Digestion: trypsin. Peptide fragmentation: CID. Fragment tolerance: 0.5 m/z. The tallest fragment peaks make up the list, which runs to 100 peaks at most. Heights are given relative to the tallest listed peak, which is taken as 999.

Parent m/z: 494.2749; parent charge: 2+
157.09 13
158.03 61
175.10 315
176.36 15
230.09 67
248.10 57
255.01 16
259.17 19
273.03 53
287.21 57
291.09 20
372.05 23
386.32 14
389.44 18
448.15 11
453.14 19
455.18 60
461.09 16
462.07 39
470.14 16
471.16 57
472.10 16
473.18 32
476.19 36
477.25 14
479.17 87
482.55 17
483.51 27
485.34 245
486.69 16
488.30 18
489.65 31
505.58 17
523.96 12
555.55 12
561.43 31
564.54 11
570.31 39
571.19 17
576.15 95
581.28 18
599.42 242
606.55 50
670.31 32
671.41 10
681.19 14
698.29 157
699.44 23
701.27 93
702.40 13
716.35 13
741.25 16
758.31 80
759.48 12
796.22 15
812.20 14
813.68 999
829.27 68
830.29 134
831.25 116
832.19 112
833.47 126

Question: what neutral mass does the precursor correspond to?
986.535 Da, where the mass equals 2 times (m/z − 1.00728).

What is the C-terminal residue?
R, that is, arginine.

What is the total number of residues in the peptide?
Length: 7 residues.

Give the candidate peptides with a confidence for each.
{"(+229.16)-GPSQVDR": 0.90}

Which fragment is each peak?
[(175.10, "y1"), (701.27, "y6"), (287.21, "b1"), (471.16, "b3"), (599.42, "b4"), (698.29, "b5"), (813.68, "b6"), (158.03, "y1-17"), (273.03, "y2-17"), (372.05, "y3-17"), (670.31, "a5"), (485.34, "precursor-18^2"), (472.10, "b3 13C"), (699.44, "b5 13C"), (702.40, "y6 13C")]

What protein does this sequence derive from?
Membrane-associated phosphatidylinositol transfer protein 1 (Pitpnm1, O35954, Mus musculus), residues 1211 to 1217.

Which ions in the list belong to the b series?
b1, b3, b4, b5 and b6.